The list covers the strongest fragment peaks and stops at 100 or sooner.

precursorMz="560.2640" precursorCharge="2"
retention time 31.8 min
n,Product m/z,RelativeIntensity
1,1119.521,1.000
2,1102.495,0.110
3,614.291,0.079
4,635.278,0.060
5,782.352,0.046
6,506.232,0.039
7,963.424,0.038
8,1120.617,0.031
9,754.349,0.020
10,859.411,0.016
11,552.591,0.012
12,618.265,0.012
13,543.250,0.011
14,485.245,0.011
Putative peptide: RFSDEFYR
How sure: almost certain, 99%
Mods: none
Matched intensity: 87%
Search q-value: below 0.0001
Observed mass: 1118.513 Da
Order not fixed by the main ion series: F2-D4, Y7-R8
Explained peaks:
| m/z | ion |
|---|---|
| 485.25 | y3 |
| 614.29 | y4 |
| 963.42 | y7 |
| 506.23 | b4 |
| 635.28 | b5 |
| 782.35 | b6 |
| 754.35 | a6 |
| 1119.52 | p |

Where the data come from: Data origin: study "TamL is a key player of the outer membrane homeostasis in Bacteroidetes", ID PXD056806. The sample is from Flavobacterium johnsoniae. The study asks what the TamA-like lipoprotein TamL does in the Bacteroidota Flavobacterium johnsoniae, using an IPTG-controlled TamL depletion strain. Cells were grown with IPTG (TamL expressed) or without it (TamL depleted), and outer membrane fractions and outer membrane vesicles were compared by label-free proteomics, with lipidomics and pull-downs as further analyses. Sample conditions: medium: CYE medium. The digesting enzyme was trypsin. MS/MS acquired on timsTOF Pro.